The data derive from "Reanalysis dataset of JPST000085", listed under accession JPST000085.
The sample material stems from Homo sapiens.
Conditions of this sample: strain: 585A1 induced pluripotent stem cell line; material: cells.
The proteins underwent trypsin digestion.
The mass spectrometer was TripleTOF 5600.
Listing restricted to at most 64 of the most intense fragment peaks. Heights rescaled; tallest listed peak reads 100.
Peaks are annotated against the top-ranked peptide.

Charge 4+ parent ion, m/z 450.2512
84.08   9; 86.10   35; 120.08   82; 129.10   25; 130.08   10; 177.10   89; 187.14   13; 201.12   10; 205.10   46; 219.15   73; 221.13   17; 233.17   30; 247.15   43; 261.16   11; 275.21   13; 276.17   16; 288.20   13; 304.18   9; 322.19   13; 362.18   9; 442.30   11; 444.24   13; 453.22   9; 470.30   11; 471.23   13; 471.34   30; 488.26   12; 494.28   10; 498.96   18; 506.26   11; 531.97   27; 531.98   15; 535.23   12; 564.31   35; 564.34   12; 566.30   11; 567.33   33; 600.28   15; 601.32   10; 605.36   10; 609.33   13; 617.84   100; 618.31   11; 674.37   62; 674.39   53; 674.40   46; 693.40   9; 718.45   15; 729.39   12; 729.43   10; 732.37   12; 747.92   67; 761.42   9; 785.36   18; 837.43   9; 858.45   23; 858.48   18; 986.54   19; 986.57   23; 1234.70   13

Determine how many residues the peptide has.
Peptide length = 15 residues.

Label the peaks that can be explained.
617.84  y(10)^2
177.10  a(2)
120.08  immonium F
219.15  internal-FV-28
747.92  y(12)^2
674.39  y(11)^2
205.10  b(2)
247.15  internal-FV
86.10  immonium L/I
564.31  b(5)
567.33  y(9)^2
471.34  y(4)
233.17  internal-FI-28
531.97  y(13)^3
129.10  y(1)-18
858.45  y(7)
986.54  y(8)
498.96  y(12)^3
276.17  a(3)
1234.70  y(10)
275.21  y(2)
609.33  y(10)-17^2
261.16  internal-FI
506.26  internal-TFKE
729.43  y(6)
84.08  immonium K-17

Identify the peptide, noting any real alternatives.
GFVFITFKEEEPVKK - 99%

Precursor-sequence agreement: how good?
By calculation the m/z is 450.2501, which means an error of +2.5 ppm.

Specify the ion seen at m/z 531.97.
Ion y(13)^3 is the peak at m/z 531.97: the last 13 residues (VFITFKEEEPVKK), charge 3+.

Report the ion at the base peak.
The peak at m/z 617.84 is y(10)^2: the last 10 residues (TFKEEEPVKK), charge 2+.